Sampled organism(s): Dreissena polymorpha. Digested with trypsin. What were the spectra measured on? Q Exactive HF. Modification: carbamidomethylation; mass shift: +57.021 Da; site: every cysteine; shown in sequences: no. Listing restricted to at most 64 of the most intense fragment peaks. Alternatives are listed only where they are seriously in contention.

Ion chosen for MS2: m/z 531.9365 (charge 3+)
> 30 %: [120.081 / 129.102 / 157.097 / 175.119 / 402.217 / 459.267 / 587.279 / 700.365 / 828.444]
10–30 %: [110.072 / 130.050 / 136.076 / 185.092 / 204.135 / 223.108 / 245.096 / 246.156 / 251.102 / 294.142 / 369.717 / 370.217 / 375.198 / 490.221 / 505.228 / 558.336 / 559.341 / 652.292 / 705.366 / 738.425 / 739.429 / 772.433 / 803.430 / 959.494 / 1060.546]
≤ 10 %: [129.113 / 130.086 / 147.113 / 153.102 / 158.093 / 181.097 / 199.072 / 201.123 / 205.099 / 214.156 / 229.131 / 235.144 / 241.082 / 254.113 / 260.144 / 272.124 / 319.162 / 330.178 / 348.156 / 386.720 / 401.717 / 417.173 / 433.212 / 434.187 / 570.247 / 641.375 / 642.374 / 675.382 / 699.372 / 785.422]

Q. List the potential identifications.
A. SPSYVTMKLPDEAR
Posterior probability: 0.99

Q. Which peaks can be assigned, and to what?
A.
ion	m/z
y1 +R	175.119
y2 +A	246.156
y3 +E	375.198
y4 +D	490.221
y5 +P	587.279
y5++	294.142
y6 +L	700.365
y8 +MK	959.494
y9 +T	1060.546
y12++ +SYV	705.366
b2 +SP	185.092
b3 +S	272.124
y1-NH3	158.093
y2-NH3	229.131
y5-NH3	570.247
b3-H2O	254.113
b4-H2O	417.173
a2	157.097
internal VT	201.123
internal SY-CO	223.108
internal SY	251.102
internal MK	260.144
internal PSY	348.156
imm. R	129.113
imm. Y	136.076

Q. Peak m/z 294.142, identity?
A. The identity of the m/z 294.142 peak is y5++: the last 5 residues (PDEAR), charge 2+.

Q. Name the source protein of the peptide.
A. Reelin (DPMN_131701, A0A9D4FR46), residues 1441 to 1454.